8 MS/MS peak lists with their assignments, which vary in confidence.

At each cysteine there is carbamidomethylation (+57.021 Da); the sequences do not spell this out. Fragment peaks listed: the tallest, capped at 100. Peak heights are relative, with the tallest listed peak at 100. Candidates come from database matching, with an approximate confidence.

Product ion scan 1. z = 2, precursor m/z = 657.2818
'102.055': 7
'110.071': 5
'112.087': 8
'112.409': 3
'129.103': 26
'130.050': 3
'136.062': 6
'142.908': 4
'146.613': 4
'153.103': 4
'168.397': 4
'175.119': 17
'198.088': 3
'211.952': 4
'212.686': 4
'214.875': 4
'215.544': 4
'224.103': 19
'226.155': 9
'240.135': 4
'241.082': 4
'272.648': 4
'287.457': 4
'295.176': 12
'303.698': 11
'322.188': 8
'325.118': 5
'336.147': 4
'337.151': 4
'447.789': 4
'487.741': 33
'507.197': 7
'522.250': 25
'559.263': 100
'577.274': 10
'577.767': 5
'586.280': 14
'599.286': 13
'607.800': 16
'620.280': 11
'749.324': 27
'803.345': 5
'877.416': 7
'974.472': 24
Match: ATS(ph)PKELGCDR (0.95)
Share of listed intensity explained: 33%; Protein: Probable ATP-dependent RNA helicase DDX20 (DDX20, Q9UHI6); Neutral mass: 1312.549 Da
What each peak is: 102.06 is E immonium; 112.09 is R-17 immonium; 175.12 is y1; 487.74 is y8^2+; 507.20 is y4; 522.25 is y9-98^2+; 620.28 is y5; 749.32 is y6; 877.42 is y7; 974.47 is y8

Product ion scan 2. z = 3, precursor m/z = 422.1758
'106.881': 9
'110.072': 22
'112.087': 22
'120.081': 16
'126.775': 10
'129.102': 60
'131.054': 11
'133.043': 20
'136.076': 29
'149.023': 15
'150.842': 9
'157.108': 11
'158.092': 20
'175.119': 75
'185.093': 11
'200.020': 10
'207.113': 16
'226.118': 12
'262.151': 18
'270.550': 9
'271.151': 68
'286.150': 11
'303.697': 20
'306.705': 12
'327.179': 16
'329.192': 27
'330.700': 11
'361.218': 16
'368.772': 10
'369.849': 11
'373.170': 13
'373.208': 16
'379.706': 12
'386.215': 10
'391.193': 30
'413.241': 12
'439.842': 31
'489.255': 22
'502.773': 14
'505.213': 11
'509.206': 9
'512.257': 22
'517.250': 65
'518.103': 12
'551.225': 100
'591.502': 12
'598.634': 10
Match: RNT(ph)YVCSER (0.90); alternatively RNTY(ph)VCSER (0.05)
Share of listed intensity explained: 42%; Protein: MAP/microtubule affinity-regulating kinase 3 (MARK3, P27448); Neutral mass: 1263.506 Da
What each peak is, assuming the first: 112.09 is R-17 immonium; 133.04 is C(cam) immonium; 157.11 is y1-18; 158.09 is y1-17; 175.12 is y1; 271.15 is b2; 286.15 is y2-18; 391.19 is y3; 517.25 is b4-98; 551.23 is y4

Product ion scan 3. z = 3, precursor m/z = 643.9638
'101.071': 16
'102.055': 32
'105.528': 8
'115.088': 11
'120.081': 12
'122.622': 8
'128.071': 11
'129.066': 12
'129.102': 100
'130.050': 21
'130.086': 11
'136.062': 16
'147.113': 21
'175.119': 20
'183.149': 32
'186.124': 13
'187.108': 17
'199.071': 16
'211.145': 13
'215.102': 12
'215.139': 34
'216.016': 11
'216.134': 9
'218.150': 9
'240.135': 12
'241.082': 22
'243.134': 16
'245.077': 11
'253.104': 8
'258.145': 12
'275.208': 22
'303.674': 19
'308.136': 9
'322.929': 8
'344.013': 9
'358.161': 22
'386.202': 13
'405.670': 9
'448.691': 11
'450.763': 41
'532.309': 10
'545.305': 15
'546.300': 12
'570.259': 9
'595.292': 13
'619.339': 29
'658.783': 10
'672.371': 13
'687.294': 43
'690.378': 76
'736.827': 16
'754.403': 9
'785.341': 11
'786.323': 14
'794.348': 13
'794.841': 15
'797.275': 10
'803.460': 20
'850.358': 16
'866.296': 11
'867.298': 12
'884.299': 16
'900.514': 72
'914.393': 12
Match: no reliable match
Neutral mass: 1928.870 Da

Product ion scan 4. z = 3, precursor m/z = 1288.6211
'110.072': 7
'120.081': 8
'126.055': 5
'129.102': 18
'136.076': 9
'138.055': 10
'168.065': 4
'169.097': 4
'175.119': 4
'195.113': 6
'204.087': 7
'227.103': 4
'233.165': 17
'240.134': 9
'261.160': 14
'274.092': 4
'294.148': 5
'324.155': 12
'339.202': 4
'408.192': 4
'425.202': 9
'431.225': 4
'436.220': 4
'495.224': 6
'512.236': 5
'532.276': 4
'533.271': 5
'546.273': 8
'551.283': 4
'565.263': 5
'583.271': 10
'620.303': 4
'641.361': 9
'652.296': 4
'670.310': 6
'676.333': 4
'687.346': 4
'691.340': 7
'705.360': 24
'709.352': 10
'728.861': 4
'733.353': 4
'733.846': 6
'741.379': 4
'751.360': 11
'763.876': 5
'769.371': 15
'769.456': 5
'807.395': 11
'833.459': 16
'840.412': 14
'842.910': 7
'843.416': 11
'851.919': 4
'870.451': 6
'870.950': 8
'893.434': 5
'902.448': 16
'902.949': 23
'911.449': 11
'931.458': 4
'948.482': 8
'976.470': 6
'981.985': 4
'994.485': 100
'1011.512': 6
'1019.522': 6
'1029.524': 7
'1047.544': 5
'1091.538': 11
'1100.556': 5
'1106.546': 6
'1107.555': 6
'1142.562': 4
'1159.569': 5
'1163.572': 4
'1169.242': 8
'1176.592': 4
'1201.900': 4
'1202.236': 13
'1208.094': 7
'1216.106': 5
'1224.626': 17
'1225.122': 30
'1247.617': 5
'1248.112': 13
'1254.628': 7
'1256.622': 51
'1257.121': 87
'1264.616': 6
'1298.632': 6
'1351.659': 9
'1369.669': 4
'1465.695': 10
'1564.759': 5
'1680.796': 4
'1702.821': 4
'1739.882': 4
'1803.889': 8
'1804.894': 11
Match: IFPPETSASVAAT(ph)PPPSTASAPAAVNSSASADKPLSNM(ox)K (0.95)
Share of listed intensity explained: 60%; Protein: Poly [ADP-ribose] polymerase 1 (PARP1, P09874); Neutral mass: 3862.841 Da
What each peak is: 120.08 is F immonium; 129.10 is y1-18; 233.17 is a2; 240.13 is APA internal; 261.16 is b2; 294.15 is y2; 324.16 is PPE internal; 339.20 is PAAV internal; 408.19 is y3; 425.20 is PPET internal; 431.23 is y4-64; 495.22 is y4; 512.24 is PPETS internal; 551.28 is PPPSTA internal; 583.27 is PPETSA internal; 641.36 is y6-64; 676.33 is y13^2+; 687.35 is y6-18; 705.36 is y6; 733.35 is y14^2+; 733.85 is y14^2+ iso1; 769.46 is y7-64; 833.46 is y7; 870.45 is y18-64^2+; 870.95 is y18-64^2+ iso1; 902.45 is y18^2+; 902.95 is y18^2+ iso1; 931.46 is y8-17; 948.48 is y8; 1011.51 is b10-18; 1019.52 is y9; 1029.52 is b10; 1100.56 is b11; 1106.55 is y10; 1107.56 is y10 iso1; 1159.57 is y24^2+; 1201.90 is y37^3+; 1202.24 is y37^3+ iso1; 1208.09 is y25^2+; 1224.63 is y26-64^2+; 1225.12 is y26-64^2+ iso1; 1248.11 is y26-17^2+; 1254.63 is b13-98; 1256.62 is y26^2+; 1257.12 is y26^2+ iso1; 1264.62 is y12; 1351.66 is y13; 1465.70 is y14; 1564.76 is y15; 1739.88 is y18-64; 1803.89 is y18; 1804.89 is y18 iso1

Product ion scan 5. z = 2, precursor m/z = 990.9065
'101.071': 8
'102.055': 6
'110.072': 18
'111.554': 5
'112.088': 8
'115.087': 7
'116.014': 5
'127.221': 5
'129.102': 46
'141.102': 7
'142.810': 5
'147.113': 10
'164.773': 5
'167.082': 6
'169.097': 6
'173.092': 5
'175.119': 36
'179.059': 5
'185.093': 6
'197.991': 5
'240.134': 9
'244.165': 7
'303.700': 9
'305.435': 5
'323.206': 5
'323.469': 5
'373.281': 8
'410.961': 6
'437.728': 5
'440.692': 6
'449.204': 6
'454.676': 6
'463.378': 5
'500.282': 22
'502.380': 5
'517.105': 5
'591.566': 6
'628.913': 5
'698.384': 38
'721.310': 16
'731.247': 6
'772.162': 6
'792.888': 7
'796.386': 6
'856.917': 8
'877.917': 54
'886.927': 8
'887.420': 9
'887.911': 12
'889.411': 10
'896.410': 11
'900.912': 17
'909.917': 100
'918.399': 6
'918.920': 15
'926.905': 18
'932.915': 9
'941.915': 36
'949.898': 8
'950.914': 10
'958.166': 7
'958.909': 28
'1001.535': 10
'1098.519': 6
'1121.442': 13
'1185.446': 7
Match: unassigned
Neutral mass: 1979.798 Da

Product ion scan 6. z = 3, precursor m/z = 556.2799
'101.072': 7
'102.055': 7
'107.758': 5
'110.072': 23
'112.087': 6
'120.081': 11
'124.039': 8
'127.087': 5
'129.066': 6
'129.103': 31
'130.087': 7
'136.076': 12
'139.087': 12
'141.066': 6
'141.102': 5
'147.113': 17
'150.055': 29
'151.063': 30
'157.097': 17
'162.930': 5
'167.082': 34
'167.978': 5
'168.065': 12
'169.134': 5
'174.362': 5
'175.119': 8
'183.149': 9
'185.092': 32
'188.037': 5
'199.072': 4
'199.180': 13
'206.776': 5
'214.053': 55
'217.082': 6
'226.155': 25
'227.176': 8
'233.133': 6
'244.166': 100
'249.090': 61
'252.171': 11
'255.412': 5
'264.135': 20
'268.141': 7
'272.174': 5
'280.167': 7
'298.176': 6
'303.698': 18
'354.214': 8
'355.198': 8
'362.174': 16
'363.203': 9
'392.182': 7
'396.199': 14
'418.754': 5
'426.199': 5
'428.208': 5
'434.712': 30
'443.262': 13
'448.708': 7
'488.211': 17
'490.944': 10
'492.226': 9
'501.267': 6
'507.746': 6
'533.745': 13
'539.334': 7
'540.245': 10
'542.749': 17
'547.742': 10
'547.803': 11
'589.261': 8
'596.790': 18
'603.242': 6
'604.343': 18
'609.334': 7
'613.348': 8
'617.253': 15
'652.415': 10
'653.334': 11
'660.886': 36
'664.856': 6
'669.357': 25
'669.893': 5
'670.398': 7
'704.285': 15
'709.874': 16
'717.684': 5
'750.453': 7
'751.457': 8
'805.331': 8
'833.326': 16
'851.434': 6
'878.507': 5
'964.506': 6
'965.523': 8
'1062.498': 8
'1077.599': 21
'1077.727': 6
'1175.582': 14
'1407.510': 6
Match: TM(ox)LLLSRS(ph)PEAQPK (0.75); alternatively TM(ox)LLLS(ph)RSPEAQPK (0.20)
Protein: Double-stranded RNA-specific adenosine deaminase (ADAR, P55265); Neutral mass: 1665.818 Da
What each peak is, assuming the first: 101.07 is Q immonium; 102.06 is E immonium; 112.09 is R-17 immonium; 129.10 is y1-18; 130.09 is y1-17; 147.11 is y1; 185.09 is b2-64; 226.16 is y2-18; 244.17 is y2; 249.09 is b2; 298.18 is b3-64; 354.21 is y3-18; 355.20 is y3-17; 362.17 is b3; 426.20 is PEAQ internal; 443.26 is y4; 540.25 is y9^2+; 547.80 is y10-98^2+; 596.79 is y10^2+; 604.34 is y11-98^2+; 653.33 is y11^2+; 660.89 is y12-98^2+; 669.36 is y6; 709.87 is y12^2+

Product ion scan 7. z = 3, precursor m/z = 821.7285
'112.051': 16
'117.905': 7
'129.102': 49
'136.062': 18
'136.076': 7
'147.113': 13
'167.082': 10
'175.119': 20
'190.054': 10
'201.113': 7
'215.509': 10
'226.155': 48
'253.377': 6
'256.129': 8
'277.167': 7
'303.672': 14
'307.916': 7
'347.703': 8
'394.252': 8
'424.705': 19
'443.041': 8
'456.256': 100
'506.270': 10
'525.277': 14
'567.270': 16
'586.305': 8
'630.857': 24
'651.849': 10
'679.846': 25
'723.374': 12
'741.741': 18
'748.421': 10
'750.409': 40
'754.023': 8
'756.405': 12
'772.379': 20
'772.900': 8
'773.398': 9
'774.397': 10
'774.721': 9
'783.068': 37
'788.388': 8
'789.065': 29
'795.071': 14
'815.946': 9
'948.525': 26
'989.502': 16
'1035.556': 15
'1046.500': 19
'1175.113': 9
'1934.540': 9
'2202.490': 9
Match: unassigned
Neutral mass: 2462.164 Da

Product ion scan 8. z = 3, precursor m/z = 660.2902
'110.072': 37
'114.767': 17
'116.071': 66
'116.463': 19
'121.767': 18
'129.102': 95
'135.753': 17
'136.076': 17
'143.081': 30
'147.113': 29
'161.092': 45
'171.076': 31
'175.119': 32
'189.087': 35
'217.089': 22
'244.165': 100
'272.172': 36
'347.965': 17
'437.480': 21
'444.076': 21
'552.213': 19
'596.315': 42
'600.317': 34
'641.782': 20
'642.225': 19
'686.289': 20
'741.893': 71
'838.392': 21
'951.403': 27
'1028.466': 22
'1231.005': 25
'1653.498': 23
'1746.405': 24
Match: unidentified
Neutral mass: 1977.849 Da

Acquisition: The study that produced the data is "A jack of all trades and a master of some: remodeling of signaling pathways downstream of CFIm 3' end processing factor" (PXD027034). Species sampled: Homo sapiens. For these measurements the instrument was Q Exactive HF.